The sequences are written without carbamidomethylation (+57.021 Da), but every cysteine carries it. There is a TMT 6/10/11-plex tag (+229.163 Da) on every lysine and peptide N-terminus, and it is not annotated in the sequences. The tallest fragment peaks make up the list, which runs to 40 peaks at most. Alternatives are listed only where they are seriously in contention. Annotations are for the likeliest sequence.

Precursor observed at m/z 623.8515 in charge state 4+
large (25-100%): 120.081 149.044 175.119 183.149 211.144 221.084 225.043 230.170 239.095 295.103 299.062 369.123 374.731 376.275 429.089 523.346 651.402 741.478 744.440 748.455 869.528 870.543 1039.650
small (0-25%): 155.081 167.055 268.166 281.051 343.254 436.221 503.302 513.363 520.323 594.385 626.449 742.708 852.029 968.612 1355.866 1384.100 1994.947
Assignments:
748.46  y5
374.73  y5 2+
869.53  b6
651.40  y4
230.17  intact tag
741.48  b5
523.35  y2
120.08  imm(F)
376.28  y1
1039.65  b8
594.39  y3
968.61  b7
343.25  b1
626.45  b4
268.17  int. LPG
513.36  b3
Assignment: IIGLDQVAGM(ox)SETALPGAFK [99%]
Formula: C106[13C]8H188N24[15N]2O33S
Monoisotopic mass: 2491.3762 Da
Explained intensity: 41%
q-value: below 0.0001
Taxon: Rattus norvegicus
Order taken from the database: I2-G3, G9-L15

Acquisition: The sample was obtained from Rattus norvegicus. Sample conditions: strain: INS-1E; material: cell lysate; medium: Krebs-Ringer bicarbonate HEPES buffer; multiplexed conditions: high glucose 16.7 mM and low glucose 2.5 mM at 5, 30 and 60 min. Proteolysis was carried out with trypsin. Data were collected on LTQ Orbitrap Elite.